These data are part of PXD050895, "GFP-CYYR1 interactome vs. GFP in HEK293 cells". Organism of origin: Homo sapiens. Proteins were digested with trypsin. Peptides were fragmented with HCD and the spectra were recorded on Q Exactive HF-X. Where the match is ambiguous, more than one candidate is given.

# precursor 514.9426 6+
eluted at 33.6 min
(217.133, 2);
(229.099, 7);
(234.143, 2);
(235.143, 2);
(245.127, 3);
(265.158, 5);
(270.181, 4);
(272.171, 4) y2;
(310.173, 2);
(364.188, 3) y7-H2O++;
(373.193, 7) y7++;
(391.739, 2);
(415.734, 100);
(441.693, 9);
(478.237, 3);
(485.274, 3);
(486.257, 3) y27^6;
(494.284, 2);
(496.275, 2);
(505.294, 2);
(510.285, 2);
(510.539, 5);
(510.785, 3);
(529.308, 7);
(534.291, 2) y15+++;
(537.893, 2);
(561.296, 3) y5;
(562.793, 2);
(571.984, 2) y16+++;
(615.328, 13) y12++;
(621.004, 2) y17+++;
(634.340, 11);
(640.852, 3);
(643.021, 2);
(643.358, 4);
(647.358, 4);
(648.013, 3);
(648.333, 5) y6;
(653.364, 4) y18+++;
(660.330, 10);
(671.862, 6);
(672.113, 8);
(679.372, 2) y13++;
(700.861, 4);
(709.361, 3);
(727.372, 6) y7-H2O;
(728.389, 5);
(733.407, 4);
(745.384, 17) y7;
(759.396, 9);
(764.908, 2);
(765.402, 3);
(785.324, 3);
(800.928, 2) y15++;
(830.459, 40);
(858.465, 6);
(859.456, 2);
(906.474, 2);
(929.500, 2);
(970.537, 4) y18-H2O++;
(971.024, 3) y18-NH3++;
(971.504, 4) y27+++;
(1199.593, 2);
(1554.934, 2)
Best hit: ATPMPSRPSTTPFIDKKPTSAKPSSTTPR
Estimated probability: 0.90
Formula: C134H222N38O43S
Intensity explained: 22%
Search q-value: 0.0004
Taxon: Homo sapiens
Precursor neutral mass: 3083.612 Da
Order not shown by the fragments: A1-T2, P3-T11, D15-K16, P18-K22, S25-T27, P28-R29
Likely interfering peptide: VAVVGNVDAGK (2+, m/z 514.79): b3 270.181, y7 660.330, y8 759.396, y9 858.465, y10 929.500